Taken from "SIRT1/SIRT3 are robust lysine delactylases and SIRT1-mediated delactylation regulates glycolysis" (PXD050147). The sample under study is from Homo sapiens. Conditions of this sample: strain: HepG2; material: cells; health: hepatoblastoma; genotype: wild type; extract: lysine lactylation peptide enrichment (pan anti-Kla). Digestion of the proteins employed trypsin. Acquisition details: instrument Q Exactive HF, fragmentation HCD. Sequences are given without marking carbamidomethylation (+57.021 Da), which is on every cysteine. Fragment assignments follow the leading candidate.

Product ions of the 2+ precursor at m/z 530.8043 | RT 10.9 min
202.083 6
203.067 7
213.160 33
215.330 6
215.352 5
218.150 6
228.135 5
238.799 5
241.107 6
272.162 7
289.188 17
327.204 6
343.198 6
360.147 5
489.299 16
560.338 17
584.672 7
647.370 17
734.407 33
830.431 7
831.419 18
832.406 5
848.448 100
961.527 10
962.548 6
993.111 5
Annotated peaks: 218.150 y2+ +AK, 289.188 y3+ +A, 489.299 y4+ +K[Lactyl], 560.338 y5+ +A, 647.370 y6+ +S, 734.407 y7+ +S, 848.448 y8+ +N, 961.527 y9+ +I, 213.160 b2+ +VI, 327.204 b3+ +N, 272.162 y3-NH3+, 830.431 y8-H2O+, 831.419 y8-NH3+, 202.083 int(NS), 228.135 int(IN), 343.198 int(AK[Lactyl]A)
Leading candidate: VINSSAK[Lactyl]AAK
Reliability: 0.90
Modified residues: lactylation on K7 | Elemental formula: C45H81N13O16 | Mass error: +1.5 ppm | Share of listed intensity explained: 85% | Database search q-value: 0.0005 | Source protein: GA-binding protein alpha chain (GABPA, Q06546) | Organism: Homo sapiens | Precursor neutral mass: 1059.594 Da | Order taken from the database: A9-K10